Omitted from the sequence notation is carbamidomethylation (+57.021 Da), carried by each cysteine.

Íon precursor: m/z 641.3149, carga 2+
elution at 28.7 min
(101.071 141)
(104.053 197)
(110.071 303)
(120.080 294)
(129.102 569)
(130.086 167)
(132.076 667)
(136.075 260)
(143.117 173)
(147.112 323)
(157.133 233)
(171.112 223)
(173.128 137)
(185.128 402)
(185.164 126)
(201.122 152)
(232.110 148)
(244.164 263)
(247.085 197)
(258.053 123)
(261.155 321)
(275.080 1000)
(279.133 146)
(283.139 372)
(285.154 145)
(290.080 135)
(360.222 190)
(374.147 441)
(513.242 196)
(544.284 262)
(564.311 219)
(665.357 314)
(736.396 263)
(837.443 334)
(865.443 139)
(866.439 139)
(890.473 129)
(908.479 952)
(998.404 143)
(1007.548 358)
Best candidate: NCVATATGFVNK
Assignment confidence: very high, 99%
Calculated mass: 1280.6183 Da
Explained intensity: 58%
Backbone bonds with an ion: 9 of 11
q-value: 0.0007
Protein match: Uncharacterized protein LOC116303925 (LOC116303925, A0A6P8IT01)
Protein positions: 89-100
Precursor neutral mass: 1280.615 Da
Stretches of unproven order: N1-C2, G8-F9
Labelled peaks: b2 = 275.080 | y9 = 908.479 | y1-H2O = 129.102 | b3 = 374.147 | y10 = 1007.548 | y8 = 837.443 | y1 = 147.112 | y2 = 261.155 | y6 = 665.357 | imm F = 120.080 | y7 = 736.396 | int. VA = 171.112 | y5 = 564.311 | a2 = 247.085 | y3 = 360.222 | int. VA-CO = 143.117 | y1-NH3 = 130.086 | y9-H2O = 890.473 | b2-NH3 = 258.053

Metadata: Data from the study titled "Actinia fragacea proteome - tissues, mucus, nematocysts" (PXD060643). The sample analysed here came from Actinia fragacea. Recorded for this sample: extract: SDT buffer protein extract, trypsin digest. The digest was prepared with trypsin. For these measurements the instrument was Q Exactive HF and fragmentation was done by HCD.